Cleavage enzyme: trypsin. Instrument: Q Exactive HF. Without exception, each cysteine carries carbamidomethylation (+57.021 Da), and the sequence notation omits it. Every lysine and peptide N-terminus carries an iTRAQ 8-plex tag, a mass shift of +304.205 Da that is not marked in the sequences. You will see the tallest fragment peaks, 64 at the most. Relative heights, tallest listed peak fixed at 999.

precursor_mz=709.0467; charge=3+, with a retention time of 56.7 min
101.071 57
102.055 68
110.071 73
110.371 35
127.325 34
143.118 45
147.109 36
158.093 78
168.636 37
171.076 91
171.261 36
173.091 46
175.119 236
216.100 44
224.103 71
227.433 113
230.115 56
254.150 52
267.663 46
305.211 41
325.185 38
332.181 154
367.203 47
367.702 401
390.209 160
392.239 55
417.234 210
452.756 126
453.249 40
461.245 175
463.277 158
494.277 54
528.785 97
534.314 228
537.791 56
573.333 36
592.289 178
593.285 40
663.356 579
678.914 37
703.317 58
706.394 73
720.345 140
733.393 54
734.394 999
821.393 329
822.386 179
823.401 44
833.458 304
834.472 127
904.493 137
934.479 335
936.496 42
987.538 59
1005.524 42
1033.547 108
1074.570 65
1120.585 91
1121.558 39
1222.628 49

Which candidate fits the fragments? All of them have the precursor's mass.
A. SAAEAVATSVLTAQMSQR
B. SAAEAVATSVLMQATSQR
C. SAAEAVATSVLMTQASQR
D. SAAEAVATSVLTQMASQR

Answer D: SAAEAVATSVLTQMASQR.

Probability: 99%
Fragment annotation: immonium Q (101.071) | immonium E (102.055) | y1-NH3 (158.093) | internal AT (173.091) | y1 (175.119) | internal TQ (230.115) | intact tag (305.211) | y3 (390.209) | b1 (392.239) | y4 (461.245) | b2 (463.277) | b3 (534.314) | y5 (592.289) | b4 (663.356) | y6-NH3 (703.317) | y6 (720.345) | b5 (734.394) | y7 (821.393) | y16-NH3++ (823.401) | b6 (833.458) | b7 (904.493) | y8 (934.479) | b8-H2O (987.538) | y9 (1033.547) | b9-H2O (1074.570) | y10 (1120.585)